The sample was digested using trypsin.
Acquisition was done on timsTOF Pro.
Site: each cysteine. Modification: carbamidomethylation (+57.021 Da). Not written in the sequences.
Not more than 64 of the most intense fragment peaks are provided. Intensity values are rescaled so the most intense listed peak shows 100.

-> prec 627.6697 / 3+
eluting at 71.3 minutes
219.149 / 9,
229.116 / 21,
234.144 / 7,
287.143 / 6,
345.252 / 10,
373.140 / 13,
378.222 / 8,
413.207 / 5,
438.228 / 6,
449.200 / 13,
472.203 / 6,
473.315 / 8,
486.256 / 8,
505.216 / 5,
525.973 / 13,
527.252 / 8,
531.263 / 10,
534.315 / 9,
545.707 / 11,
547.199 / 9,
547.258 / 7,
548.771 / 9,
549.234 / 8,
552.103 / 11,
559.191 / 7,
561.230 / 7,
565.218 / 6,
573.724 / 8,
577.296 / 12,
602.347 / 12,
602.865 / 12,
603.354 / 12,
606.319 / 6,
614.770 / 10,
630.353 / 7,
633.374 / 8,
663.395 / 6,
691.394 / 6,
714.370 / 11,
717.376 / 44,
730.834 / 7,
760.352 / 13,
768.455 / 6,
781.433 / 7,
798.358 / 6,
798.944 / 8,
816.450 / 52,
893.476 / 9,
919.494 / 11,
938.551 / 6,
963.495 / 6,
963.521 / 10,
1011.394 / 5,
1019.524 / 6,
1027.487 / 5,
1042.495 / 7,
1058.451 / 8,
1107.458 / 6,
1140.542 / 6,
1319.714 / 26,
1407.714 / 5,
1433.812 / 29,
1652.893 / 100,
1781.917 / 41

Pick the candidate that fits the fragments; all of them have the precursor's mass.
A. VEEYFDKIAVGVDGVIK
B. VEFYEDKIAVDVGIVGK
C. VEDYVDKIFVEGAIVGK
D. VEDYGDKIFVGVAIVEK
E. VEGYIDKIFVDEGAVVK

Option E.

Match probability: 0.99
Peak labels: y3 345.252 | y5 473.315 | y6 602.347 | y7 717.376 | y8 816.450 | y9 963.521 | y12 1319.714 | y15 1652.893 | y16 1781.917 | b2 229.116 | b4 449.200